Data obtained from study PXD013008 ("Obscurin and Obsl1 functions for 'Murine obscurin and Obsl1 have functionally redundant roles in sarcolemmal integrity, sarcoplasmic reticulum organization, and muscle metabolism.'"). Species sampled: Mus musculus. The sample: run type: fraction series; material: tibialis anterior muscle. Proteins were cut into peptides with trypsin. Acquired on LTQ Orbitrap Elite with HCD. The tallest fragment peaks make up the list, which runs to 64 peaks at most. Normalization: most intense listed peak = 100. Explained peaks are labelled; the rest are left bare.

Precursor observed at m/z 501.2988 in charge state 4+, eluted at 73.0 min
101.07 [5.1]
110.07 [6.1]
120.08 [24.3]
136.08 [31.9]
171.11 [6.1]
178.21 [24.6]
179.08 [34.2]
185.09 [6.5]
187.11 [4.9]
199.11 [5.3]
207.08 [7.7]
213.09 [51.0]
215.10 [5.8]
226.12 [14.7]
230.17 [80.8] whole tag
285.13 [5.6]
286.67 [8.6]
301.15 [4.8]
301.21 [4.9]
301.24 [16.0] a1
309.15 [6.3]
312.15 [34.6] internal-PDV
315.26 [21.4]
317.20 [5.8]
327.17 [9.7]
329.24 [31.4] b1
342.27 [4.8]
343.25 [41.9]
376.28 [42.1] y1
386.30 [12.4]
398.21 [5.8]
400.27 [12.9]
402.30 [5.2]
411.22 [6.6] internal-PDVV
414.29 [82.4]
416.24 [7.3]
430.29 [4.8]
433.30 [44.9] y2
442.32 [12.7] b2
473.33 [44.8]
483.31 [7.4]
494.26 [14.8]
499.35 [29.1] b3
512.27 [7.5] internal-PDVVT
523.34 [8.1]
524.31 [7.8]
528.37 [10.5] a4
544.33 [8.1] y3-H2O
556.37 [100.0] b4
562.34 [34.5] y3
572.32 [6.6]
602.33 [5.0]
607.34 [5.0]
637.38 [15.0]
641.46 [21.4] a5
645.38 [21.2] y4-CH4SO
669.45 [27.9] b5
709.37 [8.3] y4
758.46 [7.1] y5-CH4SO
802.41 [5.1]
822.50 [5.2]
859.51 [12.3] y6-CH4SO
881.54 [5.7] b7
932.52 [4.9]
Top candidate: [TMT6plex]-VIGGLPDVVTIM[Oxidation]EGK[TMT6plex]
P(correct): 0.99
Bonds covered: 10 of 14
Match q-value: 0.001
Measured neutral mass: 2001.166 Da
Stretches of unproven order: P6-D7, V8-I11